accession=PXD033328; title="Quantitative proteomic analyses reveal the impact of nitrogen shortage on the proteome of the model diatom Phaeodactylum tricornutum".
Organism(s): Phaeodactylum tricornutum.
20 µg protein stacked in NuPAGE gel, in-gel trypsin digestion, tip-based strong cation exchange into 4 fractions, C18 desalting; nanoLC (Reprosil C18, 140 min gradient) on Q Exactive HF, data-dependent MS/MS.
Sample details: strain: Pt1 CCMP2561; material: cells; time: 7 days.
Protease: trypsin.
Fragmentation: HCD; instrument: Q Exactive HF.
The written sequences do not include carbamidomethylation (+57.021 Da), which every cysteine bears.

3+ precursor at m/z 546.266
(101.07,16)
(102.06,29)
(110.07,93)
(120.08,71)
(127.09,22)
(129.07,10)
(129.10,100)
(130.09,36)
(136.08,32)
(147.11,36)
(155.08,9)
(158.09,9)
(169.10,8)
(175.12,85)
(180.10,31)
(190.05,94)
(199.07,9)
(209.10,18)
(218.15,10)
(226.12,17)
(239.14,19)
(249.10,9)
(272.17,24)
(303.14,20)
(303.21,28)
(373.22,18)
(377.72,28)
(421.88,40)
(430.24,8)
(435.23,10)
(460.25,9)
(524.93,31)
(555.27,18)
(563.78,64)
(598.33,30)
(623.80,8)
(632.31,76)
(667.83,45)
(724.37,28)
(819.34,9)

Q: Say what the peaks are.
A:
101.07	imm. Q
102.06	imm. E
110.07	imm. H
158.09	y1-17
175.12	y1
190.05	b1
209.10	internal-AH
226.12	internal-PQ
239.14	b2-64
303.14	b2
373.22	y3
377.72	y6(2+)
421.88	y10(3+)
435.23	y7(2+)
524.93	parent-64(3+)
555.27	y9-17(2+)
563.78	y9(2+)
598.33	y5
623.80	y10-17(2+)
632.31	y10(2+)
667.83	y11(2+)
724.37	y12(2+)

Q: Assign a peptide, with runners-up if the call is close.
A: (ac)-M(ox)LAHQEDRPQPTR, probability 99%